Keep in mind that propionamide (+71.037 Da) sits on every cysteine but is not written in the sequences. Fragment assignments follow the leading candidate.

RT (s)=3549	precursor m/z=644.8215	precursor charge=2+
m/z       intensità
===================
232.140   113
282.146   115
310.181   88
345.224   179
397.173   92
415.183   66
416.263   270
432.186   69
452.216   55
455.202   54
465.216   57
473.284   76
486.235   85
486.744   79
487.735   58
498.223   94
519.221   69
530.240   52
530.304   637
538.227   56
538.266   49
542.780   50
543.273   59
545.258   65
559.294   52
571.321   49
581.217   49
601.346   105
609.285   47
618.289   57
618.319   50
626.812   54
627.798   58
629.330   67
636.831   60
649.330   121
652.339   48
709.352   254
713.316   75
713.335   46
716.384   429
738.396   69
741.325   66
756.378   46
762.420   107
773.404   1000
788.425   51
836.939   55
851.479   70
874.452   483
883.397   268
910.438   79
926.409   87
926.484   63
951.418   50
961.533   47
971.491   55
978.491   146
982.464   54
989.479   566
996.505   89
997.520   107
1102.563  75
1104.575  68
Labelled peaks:
ion	m/z
y2 +GR	232.140
y3 +L	345.224
y4 +A	416.263
y5 +N	530.304
y6 +W	716.384
y7 +G	773.404
y8 +T	874.452
y9 +D	989.479
y10 +L	1102.563
b4	415.183
y7-17	756.378
y9-18(2+)	486.235
y10-18(2+)	542.780
y10-17(2+)	543.273
b3-18	282.146
b4-18	397.173
b5-18	498.223
b7-18	741.325
Rank 1: EGLDTGWNALGR (prob. 0.99)
PTMs: none
Calculated mass: 1287.6208 Da
Share of listed intensity explained: 56%
Bond coverage: 9 of 11
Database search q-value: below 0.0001
Source protein: Spectrin beta chain, erythrocytic (SPTB, P11277)
Residues: 1144-1155
Species: Homo sapiens
Observed mass: 1287.628 Da
Specificity: one end was not made by the enzyme

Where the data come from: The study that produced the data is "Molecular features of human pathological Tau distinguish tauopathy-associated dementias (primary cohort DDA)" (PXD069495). Material from Homo sapiens was analysed. Experimental condition: material: cerebral cortex; clinical group: Alzheimer disease; extract: sarkosyl-insoluble fraction. Protease used: trypsin. MS used: timsTOF Pro.